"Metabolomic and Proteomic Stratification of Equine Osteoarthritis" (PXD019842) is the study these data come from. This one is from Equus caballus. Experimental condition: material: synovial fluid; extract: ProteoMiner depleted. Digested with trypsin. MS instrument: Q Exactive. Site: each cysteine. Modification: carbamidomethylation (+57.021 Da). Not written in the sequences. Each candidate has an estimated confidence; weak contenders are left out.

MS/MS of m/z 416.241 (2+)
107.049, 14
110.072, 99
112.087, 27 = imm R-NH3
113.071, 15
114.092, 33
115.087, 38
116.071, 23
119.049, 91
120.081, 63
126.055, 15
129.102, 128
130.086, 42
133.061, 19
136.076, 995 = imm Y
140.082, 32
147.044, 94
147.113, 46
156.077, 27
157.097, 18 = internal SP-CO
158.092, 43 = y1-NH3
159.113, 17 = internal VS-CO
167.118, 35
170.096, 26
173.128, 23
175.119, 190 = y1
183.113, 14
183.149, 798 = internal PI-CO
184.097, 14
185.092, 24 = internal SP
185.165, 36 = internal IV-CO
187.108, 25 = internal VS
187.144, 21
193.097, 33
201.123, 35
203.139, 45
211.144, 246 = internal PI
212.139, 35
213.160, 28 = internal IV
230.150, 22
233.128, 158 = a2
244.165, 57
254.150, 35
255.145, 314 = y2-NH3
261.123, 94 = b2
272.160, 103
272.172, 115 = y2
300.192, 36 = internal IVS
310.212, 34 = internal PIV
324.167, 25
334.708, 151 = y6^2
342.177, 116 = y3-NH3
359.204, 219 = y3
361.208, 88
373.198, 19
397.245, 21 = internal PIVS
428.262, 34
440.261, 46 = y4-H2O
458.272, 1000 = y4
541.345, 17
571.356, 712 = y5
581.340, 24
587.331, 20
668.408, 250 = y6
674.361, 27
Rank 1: YPIVSPR (99%)
Formula: C39H62N10O10
Theoretical neutral mass: 830.4650 Da
Protein: Aggrecan core protein (ACAN, F7C3C6)
Position in protein: 542-548
Organism: Equus caballus
Stretches of unproven order: none